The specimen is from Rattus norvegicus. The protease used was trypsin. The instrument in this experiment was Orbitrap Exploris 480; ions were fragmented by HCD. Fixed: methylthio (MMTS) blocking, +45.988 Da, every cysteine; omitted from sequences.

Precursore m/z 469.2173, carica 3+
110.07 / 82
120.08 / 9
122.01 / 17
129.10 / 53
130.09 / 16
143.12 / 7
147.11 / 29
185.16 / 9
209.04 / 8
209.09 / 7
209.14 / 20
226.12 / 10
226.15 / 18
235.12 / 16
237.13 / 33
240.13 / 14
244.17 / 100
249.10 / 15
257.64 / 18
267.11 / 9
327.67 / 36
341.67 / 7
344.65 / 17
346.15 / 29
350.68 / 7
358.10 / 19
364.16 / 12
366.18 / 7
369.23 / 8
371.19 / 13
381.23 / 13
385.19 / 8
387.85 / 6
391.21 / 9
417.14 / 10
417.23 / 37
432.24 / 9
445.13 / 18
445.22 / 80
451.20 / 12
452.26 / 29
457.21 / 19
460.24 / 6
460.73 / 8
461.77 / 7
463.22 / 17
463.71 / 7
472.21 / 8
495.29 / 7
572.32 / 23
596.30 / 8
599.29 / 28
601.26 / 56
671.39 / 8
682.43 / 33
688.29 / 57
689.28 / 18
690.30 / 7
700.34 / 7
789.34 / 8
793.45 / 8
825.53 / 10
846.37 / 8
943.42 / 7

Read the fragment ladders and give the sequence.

For precursor m/z 469.2173 and charge 3+: neutral mass 1404.630 Da.

y series, reading in from the C-terminus, initial value water plus a proton (19.018):
y1 147.11: +128.09 = K
y2 244.17: +97.06 = P
y3 381.23: +137.06 = H
y4 452.26: +71.03 = A
y5 601.26: +149.00 = C(+45.99)
y6 688.29: +87.03 = S
y7 789.34: +101.05 = T
y8 846.37: +57.03 = G
y9 943.42: +97.05 = P
Last y ion to whole peptide (MH+): 462.22 = a gap (residues unknown)

From the N-terminus, the b series, with one proton (1.007) as its origin:
b(n) 364.16: +363.15 = a gap (residues unknown)
b(n) 463.22: +99.06 = V

From these steps alone: (363.15 Da)VPGTSCAHPK.

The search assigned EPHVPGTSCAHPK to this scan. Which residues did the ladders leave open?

- EPH: calculated 363.154, observed 363.15
Its calculated mass is 1404.628 Da, and the precursor gives 1404.630.

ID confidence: 0.99
Annotated peaks:
147.11: y1 +K
244.17: y2 +P
381.23: y3 +H
452.26: y4 +A
601.26: y5 +C
688.29: y6 +S
344.65: y6^2+
789.34: y7 +T
846.37: y8 +G
943.42: y9 +P
472.21: y9^2+
364.16: b3 +EPH
463.22: b4 +V
129.10: y1-18
130.09: y1-17
226.15: y2-18
209.09: b2-18
346.15: b3-18
445.22: b4-18
599.29: b6-18
700.34: b7-18
350.68: b7-18^2+
209.14: HV-28 internal
235.12: PH internal
237.13: HV internal
358.10: CAH internal
391.21: HVPG internal
445.13: SCAH internal
110.07: immonium H